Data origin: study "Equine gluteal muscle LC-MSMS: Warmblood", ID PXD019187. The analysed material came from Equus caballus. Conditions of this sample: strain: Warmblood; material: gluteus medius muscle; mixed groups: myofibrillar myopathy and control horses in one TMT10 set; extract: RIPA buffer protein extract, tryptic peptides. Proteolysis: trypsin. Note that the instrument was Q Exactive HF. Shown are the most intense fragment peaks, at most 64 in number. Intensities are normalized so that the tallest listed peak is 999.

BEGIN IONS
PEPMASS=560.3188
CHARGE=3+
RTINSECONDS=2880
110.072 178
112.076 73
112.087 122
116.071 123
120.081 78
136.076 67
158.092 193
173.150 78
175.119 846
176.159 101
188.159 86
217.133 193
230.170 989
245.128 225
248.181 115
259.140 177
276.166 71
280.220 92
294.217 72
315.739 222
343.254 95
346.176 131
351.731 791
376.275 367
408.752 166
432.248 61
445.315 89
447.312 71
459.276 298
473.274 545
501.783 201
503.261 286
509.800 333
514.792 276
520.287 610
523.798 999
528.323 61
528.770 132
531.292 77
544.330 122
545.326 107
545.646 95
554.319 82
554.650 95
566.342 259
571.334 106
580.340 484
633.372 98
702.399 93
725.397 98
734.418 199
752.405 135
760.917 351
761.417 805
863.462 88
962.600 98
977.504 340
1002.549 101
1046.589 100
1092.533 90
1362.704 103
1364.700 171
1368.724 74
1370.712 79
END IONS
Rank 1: [TMT6plex]-K[TMT6plex]DNETIPFTR, 99%
PTMs: a TMT 6/10/11-plex tag on the N-terminus and a TMT 6/10/11-plex tag on K1
Chemical formula: C69[13C]8H125N17[15N]2O22
Calculated monoisotopic mass: 1677.9456 Da
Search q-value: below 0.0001
Neutral mass: 1677.935 Da
Stretches of unproven order: P7-F8
Ions assigned: 175.119 is y1; 276.166 is y2; 520.287 is y4; 633.372 is y5; 734.418 is y6; 863.462 is y7; 977.504 is y8; 1092.533 is y9; 294.217 is b1^2; 351.731 is b2^2; 408.752 is b3^2; 473.274 is b4^2; 1046.589 is b5; 523.798 is b5^2; 580.340 is b6^2; 702.399 is b8^2; 158.092 is y1-17; 259.140 is y2-17; 503.261 is y4-17; 514.792 is b5-18^2; 571.334 is b6-18^2; 554.319 is precursor-18^3; 554.650 is precursor-17^3; 217.133 is internal-PF-28; 245.128 is internal-PF; 346.176 is internal-PFT; 112.087 is imm R-17; 120.081 is imm F; 230.170 is cleaved tag